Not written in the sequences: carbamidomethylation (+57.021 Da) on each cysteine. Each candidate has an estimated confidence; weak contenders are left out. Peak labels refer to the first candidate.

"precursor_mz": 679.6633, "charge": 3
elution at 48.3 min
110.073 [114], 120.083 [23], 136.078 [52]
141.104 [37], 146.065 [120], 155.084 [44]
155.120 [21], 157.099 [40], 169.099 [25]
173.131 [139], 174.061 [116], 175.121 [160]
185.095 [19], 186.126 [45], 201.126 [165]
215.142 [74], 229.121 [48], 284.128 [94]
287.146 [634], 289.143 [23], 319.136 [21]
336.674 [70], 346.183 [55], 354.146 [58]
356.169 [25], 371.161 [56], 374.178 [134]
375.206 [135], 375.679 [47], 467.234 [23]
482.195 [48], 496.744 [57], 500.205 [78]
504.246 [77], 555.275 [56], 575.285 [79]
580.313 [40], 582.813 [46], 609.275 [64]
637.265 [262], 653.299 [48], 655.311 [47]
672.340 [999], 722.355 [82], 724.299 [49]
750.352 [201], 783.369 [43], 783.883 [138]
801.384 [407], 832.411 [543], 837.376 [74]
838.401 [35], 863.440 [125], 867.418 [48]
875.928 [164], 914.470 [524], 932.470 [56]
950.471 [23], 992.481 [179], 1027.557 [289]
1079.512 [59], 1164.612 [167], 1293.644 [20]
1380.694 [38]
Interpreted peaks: [(175.121, "y1"), (375.206, "y3"), (504.246, "y4"), (575.285, "y5"), (672.340, "y6"), (336.674, "y6++"), (801.384, "y7"), (914.470, "y8"), (1027.557, "y9"), (1164.612, "y10"), (582.813, "y10++"), (1380.694, "y12"), (783.883, "y14++"), (832.411, "y15++"), (555.275, "y15+++"), (875.928, "y16++"), (932.470, "y17++"), (174.061, "b1"), (287.146, "b2"), (374.178, "b3"), (867.418, "b16++"), (655.311, "y6-NH3"), (783.369, "y7-H2O"), (356.169, "b3-H2O"), (146.065, "a1"), (346.183, "a3"), (141.104, "PA-CO internal"), (155.084, "PG internal"), (157.099, "SP-CO internal"), (169.099, "PA internal"), (173.131, "LS-CO internal"), (185.095, "SP internal"), (201.126, "LS internal"), (284.128, "PGE internal"), (354.146, "SEH internal"), (371.161, "SPGE internal"), (467.234, "SEHL internal"), (500.205, "PGESE internal"), (637.265, "PGESEH internal"), (110.073, "Imm-H")]
Top candidate: (ac)-MLSPGESEHLLEPAEAER (secure)
Modified residues: acetylation on the N-terminus
Calculated mass: 2035.9521 Da
Share of listed intensity explained: 81%
Organism: Homo sapiens

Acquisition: Sample organism: Homo sapiens. The technique used to fragment the peptides was HCD.